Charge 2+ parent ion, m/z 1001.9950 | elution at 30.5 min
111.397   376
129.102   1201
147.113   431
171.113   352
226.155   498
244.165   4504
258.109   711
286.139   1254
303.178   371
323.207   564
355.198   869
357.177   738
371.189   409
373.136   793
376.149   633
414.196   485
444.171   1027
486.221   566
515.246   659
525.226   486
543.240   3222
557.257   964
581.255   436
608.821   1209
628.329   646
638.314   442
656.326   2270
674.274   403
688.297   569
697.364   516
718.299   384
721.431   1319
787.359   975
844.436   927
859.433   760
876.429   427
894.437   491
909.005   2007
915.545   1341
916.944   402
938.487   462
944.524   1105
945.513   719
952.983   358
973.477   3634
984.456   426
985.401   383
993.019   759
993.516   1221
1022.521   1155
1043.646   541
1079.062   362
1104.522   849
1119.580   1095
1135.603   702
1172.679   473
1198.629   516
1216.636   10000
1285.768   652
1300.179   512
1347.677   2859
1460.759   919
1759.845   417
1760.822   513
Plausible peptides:
1. VADAGEIMPPKSTWFEPK (probable, 90%)
PTMs: none
Elemental formula: C92H139N21O27S
Calculated mass: 2001.9870 Da
Intensity explained: 63%
Cleavages seen: 12 of 17
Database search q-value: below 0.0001
Observed mass: 2001.975 Da
Residues the ladder does not order: V1-A2, S12-E16
Annotated peaks: [(147.11, "y(1)"), (244.17, "y(2)"), (894.44, "y(7)"), (1022.52, "y(8)"), (1119.58, "y(9)"), (1216.64, "y(10)"), (608.82, "y(10)²⁺"), (1347.68, "y(11)"), (1460.76, "y(12)"), (859.43, "y(15)²⁺"), (916.94, "y(16)²⁺"), (171.11, "b(2)"), (286.14, "b(3)"), (357.18, "b(4)"), (414.20, "b(5)"), (543.24, "b(6)"), (656.33, "b(7)"), (787.36, "b(8)"), (1759.85, "b(16)"), (129.10, "y(1)-H2O"), (226.16, "y(2)-H2O"), (355.20, "y(3)-H2O"), (876.43, "y(7)-H2O"), (1198.63, "y(10)-H2O"), (525.23, "b(6)-H2O"), (638.31, "b(7)-H2O"), (515.25, "a(6)"), (628.33, "a(7)"), (258.11, "internal ADA"), (323.21, "internal PPK"), (371.19, "internal AGEI"), (373.14, "internal DAGE"), (697.36, "internal PPKSTW")]

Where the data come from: Organism(s): Akkermansia muciniphila ATCC BAA-835. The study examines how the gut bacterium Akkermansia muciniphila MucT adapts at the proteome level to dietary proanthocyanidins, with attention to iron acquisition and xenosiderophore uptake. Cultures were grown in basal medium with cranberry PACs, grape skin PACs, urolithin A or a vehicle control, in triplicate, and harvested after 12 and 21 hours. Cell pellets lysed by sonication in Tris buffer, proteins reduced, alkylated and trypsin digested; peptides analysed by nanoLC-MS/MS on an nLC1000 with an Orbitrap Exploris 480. The sample: strain: MucT (ATCC BAA-835); material: cells; medium: basal medium; treatment: vehicle control; time: 21 h. The protease here was trypsin. Mass spectrometer: Orbitrap Exploris 480. Fragmentation method: HCD.